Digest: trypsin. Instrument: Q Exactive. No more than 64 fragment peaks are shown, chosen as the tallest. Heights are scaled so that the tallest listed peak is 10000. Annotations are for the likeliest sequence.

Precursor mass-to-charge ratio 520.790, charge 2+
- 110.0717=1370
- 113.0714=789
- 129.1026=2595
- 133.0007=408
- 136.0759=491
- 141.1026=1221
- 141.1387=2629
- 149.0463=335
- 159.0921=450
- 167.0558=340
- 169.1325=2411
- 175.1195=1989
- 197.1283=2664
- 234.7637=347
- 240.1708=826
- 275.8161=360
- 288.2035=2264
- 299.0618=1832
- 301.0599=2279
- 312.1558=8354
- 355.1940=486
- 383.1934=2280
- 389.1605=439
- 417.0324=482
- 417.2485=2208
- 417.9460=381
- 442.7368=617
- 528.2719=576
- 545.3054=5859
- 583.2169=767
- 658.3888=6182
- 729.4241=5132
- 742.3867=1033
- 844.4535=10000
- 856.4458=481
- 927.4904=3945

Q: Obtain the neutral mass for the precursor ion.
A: With 1.00728 as the proton mass, (m/z − 1.00728) × 2 = 1039.565 Da.

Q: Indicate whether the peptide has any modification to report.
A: Yes. What should be reported: cyclisation to pyroglutamate on the N-terminus.

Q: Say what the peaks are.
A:
mz,ion
175.1195,y1
312.1558,b3
383.1934,b4
545.3054,y4
658.3888,y5
729.4241,y6

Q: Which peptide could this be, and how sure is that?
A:
#1 (pyro)-QSLALIEQR 95%

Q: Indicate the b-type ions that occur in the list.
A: b3 and b4.

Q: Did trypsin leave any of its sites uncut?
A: There are none.